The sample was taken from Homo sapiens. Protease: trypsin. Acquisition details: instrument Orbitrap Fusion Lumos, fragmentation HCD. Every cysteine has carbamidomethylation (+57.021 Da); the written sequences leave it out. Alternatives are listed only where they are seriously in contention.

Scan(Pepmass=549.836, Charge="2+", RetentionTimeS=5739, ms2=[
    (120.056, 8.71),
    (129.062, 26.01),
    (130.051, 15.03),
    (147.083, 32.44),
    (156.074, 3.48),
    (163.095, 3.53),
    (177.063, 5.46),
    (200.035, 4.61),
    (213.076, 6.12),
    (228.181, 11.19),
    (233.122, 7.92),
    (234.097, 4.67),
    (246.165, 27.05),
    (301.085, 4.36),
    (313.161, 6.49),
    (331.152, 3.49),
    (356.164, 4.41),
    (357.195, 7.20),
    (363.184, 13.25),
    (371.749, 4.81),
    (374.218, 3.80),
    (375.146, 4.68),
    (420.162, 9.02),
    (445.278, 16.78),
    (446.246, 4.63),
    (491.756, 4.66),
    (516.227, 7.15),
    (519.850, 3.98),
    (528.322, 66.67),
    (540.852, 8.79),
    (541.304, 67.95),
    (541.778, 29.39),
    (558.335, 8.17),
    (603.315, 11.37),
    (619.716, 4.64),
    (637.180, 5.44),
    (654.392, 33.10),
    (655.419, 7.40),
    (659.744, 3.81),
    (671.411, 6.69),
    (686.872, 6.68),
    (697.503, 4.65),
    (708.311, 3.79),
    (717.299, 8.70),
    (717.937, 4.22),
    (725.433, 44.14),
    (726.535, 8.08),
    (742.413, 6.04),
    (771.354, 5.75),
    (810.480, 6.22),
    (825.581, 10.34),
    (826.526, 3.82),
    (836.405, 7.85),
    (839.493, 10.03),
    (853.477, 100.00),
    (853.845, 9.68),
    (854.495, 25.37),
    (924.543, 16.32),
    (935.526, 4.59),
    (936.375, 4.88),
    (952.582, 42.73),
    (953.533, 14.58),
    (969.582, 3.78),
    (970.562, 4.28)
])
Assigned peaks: y(4) 445.278; b(4) 541.304; b(5) 654.392; b(6) 725.433; b(7) 853.477; b(7) 13C 854.495; y(8)-18 924.543; b(8)-17 935.526; b(8) 952.582
Rank 1: (+43.01)-IRDILAQVK
Match confidence: leaning